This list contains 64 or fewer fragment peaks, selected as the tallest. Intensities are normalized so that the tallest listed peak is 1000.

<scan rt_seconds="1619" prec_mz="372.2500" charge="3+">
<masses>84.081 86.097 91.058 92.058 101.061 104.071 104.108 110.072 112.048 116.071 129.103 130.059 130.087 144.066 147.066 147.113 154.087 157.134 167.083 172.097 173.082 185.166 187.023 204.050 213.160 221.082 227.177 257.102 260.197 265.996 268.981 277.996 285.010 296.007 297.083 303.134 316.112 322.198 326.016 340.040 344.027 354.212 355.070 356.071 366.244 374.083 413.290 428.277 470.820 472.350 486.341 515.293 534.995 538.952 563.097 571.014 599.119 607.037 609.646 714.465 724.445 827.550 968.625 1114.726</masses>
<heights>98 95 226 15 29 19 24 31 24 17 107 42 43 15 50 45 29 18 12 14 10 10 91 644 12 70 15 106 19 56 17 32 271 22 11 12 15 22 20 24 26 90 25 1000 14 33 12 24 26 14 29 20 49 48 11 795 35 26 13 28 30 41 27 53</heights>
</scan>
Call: (+42.01)-TSRKKVLLK, 0.90
PTMs: acetylation on the N-terminus
Theoretical neutral mass: 1113.7234 Da
Share of listed intensity explained: 14%
Bonds covered: 5 of 8
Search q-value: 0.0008
From protein: Ras-related protein Rab-7a (RAB7A, P51149)
Observed mass: 1113.728 Da
Residues whose order the peaks leave open: S2-K4, V6-L7
Assignments:
Imm-K-17 84.081
Imm-L/I 86.097
a1 116.071
y1-18 129.103
y1-17 130.087
b1 144.066
y1 147.113
y2 260.197
b5^2 322.198
parent-18^3 366.244
b7^2 428.277
y4 472.350
y8^2 486.341
b4 515.293
b6-18 724.445
b8 968.625
parent 1114.726

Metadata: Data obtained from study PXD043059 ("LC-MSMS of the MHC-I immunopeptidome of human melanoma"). Sample origin: Homo sapiens. Recorded for this sample: extract: MHC class I immunoprecipitated peptides. The analysis was done without digesting the sample with a protease. The mass spectrometer used for acquisition was orbitrap.